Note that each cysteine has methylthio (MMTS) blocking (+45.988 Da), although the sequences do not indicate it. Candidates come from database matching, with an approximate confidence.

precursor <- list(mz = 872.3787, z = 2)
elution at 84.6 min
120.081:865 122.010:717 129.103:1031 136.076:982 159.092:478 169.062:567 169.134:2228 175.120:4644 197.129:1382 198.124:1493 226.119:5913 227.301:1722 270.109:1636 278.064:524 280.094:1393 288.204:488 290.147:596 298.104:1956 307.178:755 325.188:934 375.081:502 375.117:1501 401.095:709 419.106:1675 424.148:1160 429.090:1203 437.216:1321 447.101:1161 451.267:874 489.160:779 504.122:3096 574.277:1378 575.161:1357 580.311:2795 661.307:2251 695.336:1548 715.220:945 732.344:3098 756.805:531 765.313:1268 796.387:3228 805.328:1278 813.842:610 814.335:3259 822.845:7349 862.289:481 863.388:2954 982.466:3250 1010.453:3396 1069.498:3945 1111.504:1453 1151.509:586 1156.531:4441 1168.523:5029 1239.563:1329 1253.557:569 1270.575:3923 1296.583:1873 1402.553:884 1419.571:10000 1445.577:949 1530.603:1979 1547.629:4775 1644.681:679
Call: VPQCNSSWTDEYIR
Probability: 0.99
Lower-ranked matches: none found
PTMs: only the fixed ones | Share of listed intensity explained: 61% | Cleavages seen: 13 of 13 | Precursor neutral mass: 1742.743 Da
Fragment annotation:
| m/z | ion |
|---|---|
| 136.08 | immonium Y |
| 159.09 | immonium W |
| 169.13 | a2 |
| 175.12 | y1 |
| 197.13 | b2 |
| 198.12 | int(PQ-CO) |
| 226.12 | int(PQ) |
| 278.06 | int(QC) |
| 288.20 | y2 |
| 307.18 | b3-H2O |
| 325.19 | b3 |
| 375.12 | int(PQC) |
| 451.27 | y3 |
| 489.16 | int(PQCN) |
| 580.31 | y4 |
| 695.34 | y5 |
| 765.31 | y12-H2O(2+) |
| 796.39 | y6 |
| 813.84 | y13-H2O(2+) |
| 814.34 | y13-NH3(2+) |
| 822.85 | y13(2+) |
| 982.47 | y7 |
| 1069.50 | y8 |
| 1156.53 | y9 |
| 1253.56 | y10-NH3 |
| 1270.58 | y10 |
| 1402.55 | y11-NH3 |
| 1419.57 | y11 |
| 1530.60 | y12-NH3 |
| 1547.63 | y12 |
| 1644.68 | y13 |

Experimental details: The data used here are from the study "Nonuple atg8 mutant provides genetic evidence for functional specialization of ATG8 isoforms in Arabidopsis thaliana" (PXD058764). Biological source: Arabidopsis thaliana. Recorded for this sample: strain: Col-0; material: seedlings, 7-day-old; extract: streptavidin pull-down of biotinylated proteins, on-bead trypsin digest. Digestion enzyme: trypsin. Run on Orbitrap Exploris 480, fragmented with HCD.